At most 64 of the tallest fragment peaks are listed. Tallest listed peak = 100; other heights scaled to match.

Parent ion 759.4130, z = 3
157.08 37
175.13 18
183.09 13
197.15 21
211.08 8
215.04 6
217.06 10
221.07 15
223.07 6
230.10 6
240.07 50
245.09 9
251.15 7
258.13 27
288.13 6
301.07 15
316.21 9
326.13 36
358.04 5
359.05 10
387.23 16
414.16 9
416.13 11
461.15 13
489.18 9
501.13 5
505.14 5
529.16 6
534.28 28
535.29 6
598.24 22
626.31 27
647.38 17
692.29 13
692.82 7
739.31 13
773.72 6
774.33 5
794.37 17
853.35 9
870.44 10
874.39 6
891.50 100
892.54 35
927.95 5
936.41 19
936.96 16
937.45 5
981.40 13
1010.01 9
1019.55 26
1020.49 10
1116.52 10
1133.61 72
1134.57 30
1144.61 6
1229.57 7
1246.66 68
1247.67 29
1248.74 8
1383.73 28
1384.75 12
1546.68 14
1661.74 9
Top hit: (carb)-LTFPLDYHLNQPFIFVLR
Estimated probability: 75%
Alternative assignments: (carb)-LTFPLDYHLNQPFLFVLR, 15%
Neutral mass: 2275.217 Da
Peak annotations for the leading candidate: 175.13: y1, 288.13: y2, 387.23: y3, 534.28: y4, 647.38: y5, 794.37: y6, 891.50: y7, 1019.55: y8, 1133.61: y9, 1246.66: y10, 1383.73: y11, 692.29: y11²⁺, 1546.68: y12, 773.72: y12²⁺, 1661.74: y13, 1010.01: y16²⁺, 157.08: b1, 258.13: b2, 874.39: y7-NH3, 240.07: b2-H2O, 598.24: b5-NH3, 230.10: a2, 936.41: y15²⁺ or b15-H2O²⁺, 535.29: y4+i, 892.54: y7+i, 1020.49: y8+i, 1134.57: y9+i, 1247.67: y10+i, 1384.75: y11+i

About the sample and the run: Proteins were subjected to digestion with trypsin. Fragmentation: HCD. Expect fragment mass errors of up to 0.5 m/z.